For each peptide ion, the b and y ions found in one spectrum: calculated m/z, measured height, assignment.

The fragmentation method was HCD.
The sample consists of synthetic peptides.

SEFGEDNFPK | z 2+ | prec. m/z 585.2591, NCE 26
147.113,0.025 "y1"
217.082,0.684 "b2"
244.166,0.197 "y2"
364.150,0.071 "b3"
391.234,0.042 "y3"
403.688,0.012 "y7++"
421.172,0.022 "b4"
477.222,0.594 "y8++"
505.277,0.066 "y4"
541.743,0.009 "y9++"
550.214,0.010 "b5"
620.304,0.132 "y5"
665.241,0.012 "b6"
749.346,0.144 "y6"
806.368,0.709 "y7"
926.353,0.028 "b8"
953.436,1.000 "y8"
1023.405,0.003 "b9"
1082.479,0.004 "y9"

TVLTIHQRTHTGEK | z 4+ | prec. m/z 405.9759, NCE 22
147.113,0.018 "y1"
201.123,0.085 "b2"
314.207,0.003 "b3"
365.188,0.011 "y9+++"
402.883,0.032 "y10+++"
414.720,0.004 "y7++"
434.225,0.006 "y4"
436.565,0.079 "y11+++"
474.260,1.000 "y12+++"
478.749,0.026 "y8++"
507.283,0.083 "y13+++"
547.279,0.060 "y9++"
603.821,0.084 "y10++"
654.344,0.095 "y11++"
672.331,0.002 "y6"
710.886,0.010 "y12++"

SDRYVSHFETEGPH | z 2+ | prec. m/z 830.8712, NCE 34
156.077,1.000 "y1"
203.066,0.041 "b2"
253.130,0.753 "y2"
310.151,0.704 "y3"
359.167,0.182 "b3"
423.199,0.230 "b7++"
439.194,0.134 "y4"
477.209,0.045 "y8++"
496.733,0.118 "b8++"
522.231,0.119 "b4"
540.241,0.278 "y5"
561.254,0.258 "b9++"
611.778,0.079 "b10++"
621.299,0.114 "b5"
669.284,0.098 "y6"
676.299,0.040 "b11++"
704.810,0.147 "b12++"
708.331,0.155 "b6"
729.842,0.107 "y12++"
753.336,0.059 "b13++"
787.355,0.025 "y13++"
816.352,0.149 "y7"
845.390,0.265 "b7"
953.411,0.047 "y8"
992.458,0.110 "b8"
1040.443,0.097 "y9"
1121.501,0.272 "b9"
1139.512,0.044 "y10"
1222.549,0.045 "b10"
1302.575,0.028 "y11"
1351.591,0.237 "b11"
1408.613,0.219 "b12"

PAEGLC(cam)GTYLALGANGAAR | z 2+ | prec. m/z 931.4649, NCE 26
169.097,0.144 "b2"
175.119,0.201 "y1"
298.140,0.229 "b3"
355.161,0.175 "b4"
468.245,0.262 "b5"
616.316,0.798 "y7"
628.276,0.209 "b6"
729.400,0.625 "y8"
800.437,0.997 "y9"
1062.492,0.298 "b10"
1234.654,0.701 "y13"
1394.685,1.000 "y14"
1564.790,0.175 "y16"

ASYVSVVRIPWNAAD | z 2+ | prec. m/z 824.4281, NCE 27
134.045,0.018 "y1"
159.076,0.010 "b2"
205.082,0.063 "y2"
276.119,0.041 "y3"
322.140,0.270 "b3"
390.162,0.056 "y4"
421.208,0.153 "b4"
508.240,0.065 "b5"
536.811,0.014 "b10++"
576.241,0.022 "y5"
607.309,0.052 "b6"
629.851,0.019 "b11++"
663.862,0.041 "y12++"
673.294,0.665 "y6"
686.872,0.146 "b12++"
706.377,0.024 "b7"
722.391,0.329 "b13++"
757.909,0.091 "b14++"
786.378,0.187 "y7"
862.478,0.409 "b8"
942.479,0.280 "y8"
975.562,1.000 "b9"
1041.548,0.431 "y9"
1072.615,0.025 "b10"
1140.616,0.150 "y10"
1227.648,0.574 "y11"
1258.694,0.128 "b11"
1326.716,0.093 "y12"
1372.737,0.077 "b12"
1443.774,0.039 "b13"

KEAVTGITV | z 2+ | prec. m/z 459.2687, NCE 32
118.086,0.434 "y1"
219.134,1.000 "y2"
258.145,0.081 "b2"
329.182,0.109 "b3"
400.729,0.065 "b8++"
428.250,0.121 "b4"
529.298,0.116 "b5"
586.320,0.517 "b6"
699.404,0.519 "b7"
800.451,0.139 "b8"

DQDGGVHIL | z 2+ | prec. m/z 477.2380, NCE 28
132.102,0.162 "y1"
244.093,0.512 "b2"
245.186,0.068 "y2"
298.182,0.019 "y6++"
355.149,0.038 "b7++"
359.120,0.079 "b3"
382.245,0.275 "y3"
419.725,0.025 "y8++"
481.313,0.084 "y4"
538.335,0.101 "y5"
595.356,0.350 "y6"
709.290,0.052 "b7"
710.383,1.000 "y7"

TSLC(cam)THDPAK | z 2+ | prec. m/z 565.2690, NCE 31
147.113,0.256 "y1"
189.087,0.221 "b2"
218.150,0.084 "y2"
302.171,0.041 "b3"
315.203,1.000 "y3"
414.687,0.090 "y7++"
430.230,0.108 "y4"
471.229,0.394 "y8++"
514.745,0.297 "y9++"
567.289,0.153 "y5"
668.336,0.294 "y6"
700.308,0.058 "b6"
815.335,0.613 "b7"
828.367,0.504 "y7"
912.388,0.013 "b8"
941.451,0.259 "y8"
983.425,0.106 "b9"
1028.483,0.048 "y9"

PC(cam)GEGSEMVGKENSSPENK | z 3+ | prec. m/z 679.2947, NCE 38
147.113,0.253 "y1"
244.129,0.250 "y4++"
258.091,0.654 "b2"
261.156,0.813 "y2"
315.112,0.215 "b3"
390.198,0.081 "y3"
444.155,0.363 "b4"
487.251,1.000 "y4"
501.176,0.094 "b5"
516.751,0.070 "y9++"
545.262,0.103 "y10++"
574.283,0.209 "y5"
588.208,0.100 "b6"
594.796,0.022 "y11++"
631.263,0.017 "b12++"
660.317,0.053 "y12++"
661.315,0.189 "y6"
688.284,0.022 "b13++"
717.251,0.454 "b7"
768.354,0.018 "y14++"
775.358,0.267 "y7"
796.865,0.050 "y15++"
848.291,0.277 "b8"
889.897,0.090 "y17++"
904.401,0.306 "y8"
947.360,0.122 "b9"
969.912,0.066 "y18++"
1032.496,0.107 "y9"
1089.517,0.535 "y10"
1188.585,0.196 "y11"
1319.626,0.059 "y12"

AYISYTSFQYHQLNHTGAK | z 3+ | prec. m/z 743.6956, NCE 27
147.113,0.012 "y1"
218.150,0.009 "y2"
235.108,0.394 "b2"
275.171,0.032 "y3"
348.192,0.065 "b3"
376.219,0.037 "y4"
435.224,0.035 "b4"
513.278,0.034 "y5"
627.321,0.035 "y6"
648.826,0.022 "y11++"
722.360,0.080 "y12++"
740.405,0.033 "y7"
765.876,0.159 "y13++"
816.400,0.356 "y14++"
868.464,0.043 "y8"
897.932,0.314 "y15++"
933.435,0.082 "b8"
941.448,1.000 "y16++"
997.990,0.459 "y17++"
1005.522,0.073 "y9"
1079.521,0.011 "y18++"
1168.586,0.057 "y10"
1296.644,0.023 "y11"

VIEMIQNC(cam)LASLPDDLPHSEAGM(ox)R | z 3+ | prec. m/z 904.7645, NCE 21
213.160,0.311 "b2"
342.202,0.332 "b3"
450.213,0.018 "y4"
450.703,0.116 "y8++"
473.243,0.414 "b4"
507.245,0.064 "y9++"
564.759,0.041 "y10++"
586.327,0.339 "b5"
666.288,0.022 "y6"
670.799,1.000 "y12++"
714.385,0.144 "b6"
727.341,0.280 "y13++"
770.857,0.463 "y14++"
806.375,0.453 "y15++"
828.428,0.124 "b7"
862.917,0.237 "y16++"
900.399,0.186 "y8"
942.933,0.301 "y17++"
999.954,0.593 "y18++"
1013.483,0.058 "y9"
1063.983,0.703 "y19++"
1101.543,0.074 "b9"
1120.525,0.292 "y20++"
1128.510,0.019 "y10"
1172.580,0.115 "b10"
1186.046,0.188 "y21++"
1250.567,0.352 "y22++"
1259.612,0.024 "b11"
1340.590,0.142 "y12"
1372.696,0.031 "b12"
1611.743,0.020 "y15"